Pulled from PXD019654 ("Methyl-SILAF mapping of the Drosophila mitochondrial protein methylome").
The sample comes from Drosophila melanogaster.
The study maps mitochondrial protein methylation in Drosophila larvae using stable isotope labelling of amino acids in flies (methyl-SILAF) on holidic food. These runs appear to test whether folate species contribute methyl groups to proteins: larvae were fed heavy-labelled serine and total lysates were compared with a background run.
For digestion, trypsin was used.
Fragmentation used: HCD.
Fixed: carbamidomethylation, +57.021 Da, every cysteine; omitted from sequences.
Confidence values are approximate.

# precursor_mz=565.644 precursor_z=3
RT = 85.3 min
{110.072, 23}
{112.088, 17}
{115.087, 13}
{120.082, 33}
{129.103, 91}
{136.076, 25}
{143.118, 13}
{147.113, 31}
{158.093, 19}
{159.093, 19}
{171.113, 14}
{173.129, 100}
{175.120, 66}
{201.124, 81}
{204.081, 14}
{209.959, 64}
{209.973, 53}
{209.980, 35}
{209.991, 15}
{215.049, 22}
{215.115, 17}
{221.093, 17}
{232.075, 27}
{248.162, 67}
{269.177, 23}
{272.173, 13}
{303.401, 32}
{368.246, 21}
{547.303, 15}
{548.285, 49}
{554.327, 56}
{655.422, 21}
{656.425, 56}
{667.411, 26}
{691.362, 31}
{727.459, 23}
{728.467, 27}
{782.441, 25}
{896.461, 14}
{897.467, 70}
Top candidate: SLLPASNHLQTAVDTK
P(correct): 90%
PTMs: none; Share of listed intensity explained: 31%; Backbone bonds with an ion: 4 of 15; From protein: GH07286p (Dmel\CG13850, Q9VD14); Position in protein: 451-466; Taxon: Drosophila melanogaster; Observed mass: 1693.910 Da; Order not fixed by the main ion series: S1-L2, P4-D14
Peaks accounted for:
- a2, 173.129
- y1-H2O, 129.103
- b2, 201.124
- y2, 248.162
- y1, 147.113
- y13²⁺, 691.362
- imm(H), 110.072